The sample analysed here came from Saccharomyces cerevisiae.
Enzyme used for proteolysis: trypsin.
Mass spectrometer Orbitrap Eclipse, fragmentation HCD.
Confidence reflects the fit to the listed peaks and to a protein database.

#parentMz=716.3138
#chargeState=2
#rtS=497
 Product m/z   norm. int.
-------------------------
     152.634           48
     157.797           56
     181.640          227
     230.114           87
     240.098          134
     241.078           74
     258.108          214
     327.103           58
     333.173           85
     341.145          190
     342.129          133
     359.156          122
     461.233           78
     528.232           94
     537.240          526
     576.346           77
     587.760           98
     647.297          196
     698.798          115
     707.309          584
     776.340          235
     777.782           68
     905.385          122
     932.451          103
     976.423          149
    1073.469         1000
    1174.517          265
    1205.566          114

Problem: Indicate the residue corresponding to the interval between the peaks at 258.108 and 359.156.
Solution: The match is threonine (T): gap 101.048, residue mass 101.048.

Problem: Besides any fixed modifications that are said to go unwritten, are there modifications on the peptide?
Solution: No reportable modification.

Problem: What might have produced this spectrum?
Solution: QETPAEEGEQGEK
Estimated probability: 0.99

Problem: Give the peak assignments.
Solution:
230.11,a2
240.10,b2-H2O
241.08,b2-NH3
258.11,b2
333.17,y3
341.15,b3-H2O
342.13,b3-NH3
359.16,b3
461.23,y4
528.23,y10-H2O++
537.24,y10++
587.76,y11++
647.30,y6
707.31,p-H2O++
776.34,y7
905.39,y8
976.42,y9
1073.47,y10
1174.52,y11

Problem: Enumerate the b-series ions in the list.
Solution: b2 and b3.

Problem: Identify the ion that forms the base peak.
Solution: The ion at m/z 1073.469 is y10, corresponding to the last 10 residues (PAEEGEQGEK), charge 1+.

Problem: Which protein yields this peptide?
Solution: Eukaryotic initiation factor 4F subunit p150 (TIF4631, P39935), residues 274 to 286.